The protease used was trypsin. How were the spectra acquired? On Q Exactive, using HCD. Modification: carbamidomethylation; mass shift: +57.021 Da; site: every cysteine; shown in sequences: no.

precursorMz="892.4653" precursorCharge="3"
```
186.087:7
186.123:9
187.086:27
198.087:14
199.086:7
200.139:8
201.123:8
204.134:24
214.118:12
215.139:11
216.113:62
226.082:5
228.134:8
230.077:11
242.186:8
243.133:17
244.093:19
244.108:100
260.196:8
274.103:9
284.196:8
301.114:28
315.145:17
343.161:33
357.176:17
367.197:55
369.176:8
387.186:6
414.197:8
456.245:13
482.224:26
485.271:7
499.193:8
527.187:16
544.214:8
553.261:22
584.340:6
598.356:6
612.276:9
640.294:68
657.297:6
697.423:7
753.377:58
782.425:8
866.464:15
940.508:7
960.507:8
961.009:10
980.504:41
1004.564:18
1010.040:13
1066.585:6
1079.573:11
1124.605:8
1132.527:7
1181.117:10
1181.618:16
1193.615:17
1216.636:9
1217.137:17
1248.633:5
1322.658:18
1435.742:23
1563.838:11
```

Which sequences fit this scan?
GWANDIVNELKLENVNIISADYGK, probability 0.99

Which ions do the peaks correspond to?
  244.108 b2
  640.294 y6
  216.113 a2
  753.377 y7
  367.197 y3
  980.504 y9
  343.161 internal-NDI
  301.114 internal-AND
  482.224 y4
  204.134 y2
  1435.742 y13
  553.261 y5
  244.093 internal-NE
  1322.658 y12
  243.133 internal-EL
  1193.615 y11
  315.145 b3
  357.176 internal-NEL
  1217.137 y22^2 iso1
  1181.618 y21^2 iso1
  527.187 b5-NH3
  866.464 y8
  1010.040 y18^2
  456.245 internal-IVNE
  214.118 internal-VN
  215.139 internal-EL-CO
  1563.838 y14
  1079.573 y10
  230.077 internal-ND
  961.009 y17^2 iso1
  1181.117 y21^2
  1216.636 y22^2
  186.123 y2-H2O
  274.103 internal-SAD
  200.139 internal-NI-CO
  414.197 internal-ANDI
  960.507 y17^2
  544.214 b5
  201.123 internal-IS
  782.425 y14^2
  228.134 internal-NI
  242.186 internal-LK
  186.087 internal-AN
  485.271 internal-NELK
  1066.585 y19^2
  387.186 internal-ISAD
  657.297 b6
  226.082 internal-NE-H2O

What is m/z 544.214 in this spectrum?
m/z 544.214 is identified as b5, representing the first 5 residues (GWAND), charge 1+.

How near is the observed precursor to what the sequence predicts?
+5.2 ppm, based on a calculated m/z of 892.4607.